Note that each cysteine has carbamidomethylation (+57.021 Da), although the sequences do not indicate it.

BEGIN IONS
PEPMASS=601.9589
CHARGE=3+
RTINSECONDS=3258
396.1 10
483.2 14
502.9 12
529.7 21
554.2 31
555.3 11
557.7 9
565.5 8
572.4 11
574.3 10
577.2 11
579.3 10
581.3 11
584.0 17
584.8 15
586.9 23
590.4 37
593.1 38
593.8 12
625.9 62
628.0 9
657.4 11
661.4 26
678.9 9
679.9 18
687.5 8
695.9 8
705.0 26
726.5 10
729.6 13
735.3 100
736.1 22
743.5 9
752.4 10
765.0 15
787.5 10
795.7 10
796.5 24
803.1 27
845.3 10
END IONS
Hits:
1. GPQISAPSM(+15.99)DFNLEGPK (90%)
Modified residues: oxidation on M9 | Monoisotopic mass: 1802.8509 Da | Precursor mass error: +2.2 ppm | Taxon: Mus musculus | Measured neutral mass: 1802.855 Da
Identified fragments: {"b4": 396.1, "b5": 483.2, "b6": 554.2, "b6 iso1": 555.3, "b11 2+": 574.3, "y10 2+": 577.2, "y11 2+": 625.9, "y6": 657.4, "y12 2+": 661.4, "y13 2+": 705.0, "b14 2+ or y14-H2O 2+": 752.4}

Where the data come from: The sample is from Mus musculus. Recorded for this sample: material: aortic arch; genotype: Ldlr knockout; medium: high-fat diet; time: 15 weeks of treatment; treatment: control antisense oligonucleotide (ASO-CT). The proteins were cleaved with trypsin. Tandem mass spectra were obtained on Orbitrap Fusion Lumos by means of CID fragmentation. Expect fragment mass errors of up to 0.5 m/z.